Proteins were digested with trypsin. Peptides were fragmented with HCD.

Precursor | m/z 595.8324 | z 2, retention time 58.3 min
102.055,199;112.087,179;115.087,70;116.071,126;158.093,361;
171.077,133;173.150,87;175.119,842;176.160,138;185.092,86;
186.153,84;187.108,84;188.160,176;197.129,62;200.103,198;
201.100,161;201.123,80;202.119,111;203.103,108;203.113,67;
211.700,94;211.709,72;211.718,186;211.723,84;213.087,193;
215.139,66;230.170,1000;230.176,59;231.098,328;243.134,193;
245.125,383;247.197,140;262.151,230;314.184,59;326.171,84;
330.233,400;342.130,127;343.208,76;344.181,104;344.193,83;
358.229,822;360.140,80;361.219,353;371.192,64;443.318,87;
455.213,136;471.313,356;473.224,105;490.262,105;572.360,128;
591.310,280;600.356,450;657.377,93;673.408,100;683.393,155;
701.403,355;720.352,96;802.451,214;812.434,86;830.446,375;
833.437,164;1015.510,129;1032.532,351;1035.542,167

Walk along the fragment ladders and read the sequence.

The precursor at m/z 595.8324 with charge 2+ has a neutral mass of 1189.650 Da.

Take water plus a proton (19.018) as the start and read the y series from the C-terminus:
y1 175.119: +156.101 = R
y2 262.151: +87.032 = S
y3 361.219: +99.068 = V
y4 490.262: +129.043 = E
y5 591.310: +101.048 = T
y6 720.352: +129.042 = E
y7 833.437: +113.085 = L/I
The gap from the last y ion to the whole peptide (MH+) is 357.22, which corresponds to Q with the terminal +229.16

b fragments, read from the N-terminus, starting with one proton (1.007):
b1 358.229: +357.222 = Q with the terminal +229.16
b2 471.313: +113.084 = L/I
b3 600.356: +129.043 = E
b4 701.403: +101.047 = T
b5 830.446: +129.043 = E
Spacing between the final b ion and MH+ minus water: 342.20 = a stretch that the mass alone does not identify

Peptide match (tmt)-QLETEVSR; calc. mass 1189.651 Da. Caveat: nothing in these steps tells L from I.

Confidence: 99%
Peak assignments: 230.170 (tag ion); 175.119 (y1+); 358.229 (b1+); 600.356 (b3+); 330.233 (a1+); 245.125 (y2-NH3+); 830.446 (b5+); 158.093 (y1-NH3+); 471.313 (b2+); 701.403 (b4+); 361.219 (y3+); 231.098 (int(ET)); 591.310 (y5+); 262.151 (y2+); 802.451 (a5+); 102.055 (Imm-E); 213.087 (int(ET-H2O)); 243.134 (int(LE)); 112.087 (Imm-R-NH3); 833.437 (y7+); 683.393 (b4-H2O+); 572.360 (a3+); 342.130 (int(ETE-H2O)); 203.103 (int(ET-CO)); 490.262 (y4+); 473.224 (int(LETE)); 344.181 (int(LET)); 673.408 (a4+); 720.352 (y6+); 443.318 (a2+); 812.434 (b5-H2O+); 187.108 (int(VS)); 326.171 (int(LET-H2O)); 344.193 (y3-NH3+); 360.140 (int(ETE)); 343.208 (y3-H2O+); 215.139 (int(LE-CO))